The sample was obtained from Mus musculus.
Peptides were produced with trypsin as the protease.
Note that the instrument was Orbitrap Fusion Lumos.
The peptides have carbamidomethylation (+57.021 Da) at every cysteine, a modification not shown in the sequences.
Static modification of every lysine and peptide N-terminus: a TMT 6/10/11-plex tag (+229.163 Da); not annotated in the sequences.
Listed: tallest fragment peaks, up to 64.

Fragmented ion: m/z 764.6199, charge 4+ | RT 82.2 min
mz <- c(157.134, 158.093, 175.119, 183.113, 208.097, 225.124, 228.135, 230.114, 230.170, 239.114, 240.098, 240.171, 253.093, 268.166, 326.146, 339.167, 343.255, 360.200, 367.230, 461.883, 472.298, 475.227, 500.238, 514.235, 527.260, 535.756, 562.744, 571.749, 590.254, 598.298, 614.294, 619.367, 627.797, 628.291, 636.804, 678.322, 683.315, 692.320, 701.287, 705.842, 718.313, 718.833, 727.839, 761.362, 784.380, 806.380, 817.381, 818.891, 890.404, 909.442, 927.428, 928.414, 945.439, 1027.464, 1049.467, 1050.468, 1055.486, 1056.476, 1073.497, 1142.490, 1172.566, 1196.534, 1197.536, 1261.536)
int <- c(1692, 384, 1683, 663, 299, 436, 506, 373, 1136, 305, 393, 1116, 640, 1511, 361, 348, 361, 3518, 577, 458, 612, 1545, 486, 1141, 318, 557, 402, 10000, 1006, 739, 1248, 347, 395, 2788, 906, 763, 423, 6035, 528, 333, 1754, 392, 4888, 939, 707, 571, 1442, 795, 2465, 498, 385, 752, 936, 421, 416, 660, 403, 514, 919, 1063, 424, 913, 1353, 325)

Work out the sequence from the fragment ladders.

Taking the precursor at m/z 764.6199 with its charge of 4+, we get a neutral mass of 3054.450 Da.

y series, C-terminal end first, starting from the mass of water plus a proton (19.018):
y1 175.119: +156.101 = R
y3 360.200: +185.081 = a gap that may be A + N, or G + Q (this step gives no order)
y4 475.227: +115.027 = D
y5 590.254: +115.027 = D
y6 718.313: +128.059 = Q
y7 817.381: +99.068 = V
y8 945.439: +128.058 = Q
y9 1073.497: +128.058 = Q
y10 1172.566: +99.069 = V
Difference between MH+ and the last y ion: 1882.89 = an open gap

In the b series, reading runs from the N-terminus and begins at a proton (1.007):
b1 367.230: +366.223 = H with the terminal +229.16
b2 527.260: +160.030 = C(+57.02)
b3 598.298: +71.038 = A
b4 761.362: +163.064 = Y
b5 890.404: +129.042 = E
b6 1027.464: +137.060 = H
b7 1142.490: +115.026 = D

The complement of y 1172.566 lies 741.41 from b 1142.490: an open gap

Sequence with mass gaps: HCAYEHD[741.41 Da]VQQVQDD[185.081 Da]R.

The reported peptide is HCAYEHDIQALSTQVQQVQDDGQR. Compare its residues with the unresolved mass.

- IQALSTQ: calculated 741.402, observed 741.41
- GQ: calculated 185.080, observed 185.081
The peptide's calculated mass is 3054.442 Da.

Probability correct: 99%
Fragment assignments: y1-NH3 (158.093), y1 (175.119), QV internal (228.135), TQ internal (230.114), intact tag (230.170), HD internal (253.093), y3 (360.200), b1 (367.230), b9(3+) (461.883), y4 (475.227), b6(2+) (514.235), b2 (527.260), b7-H2O(2+) (562.744), b7(2+) (571.749), y5 (590.254), b3 (598.298), b8(2+) (628.291), b9-H2O(2+) (683.315), b9(2+) (692.320), y6-NH3 (701.287), y6 (718.313), b10-H2O(2+) (718.833), b10(2+) (727.839), b4 (761.362), b11(2+) (784.380), y7 (817.381), b12-H2O(2+) (818.891), b5 (890.404), y8-H2O (927.428), y8-NH3 (928.414), y8 (945.439), b6 (1027.464), y9-H2O (1055.486), y9-NH3 (1056.476), y9 (1073.497), b7 (1142.490), y10 (1172.566)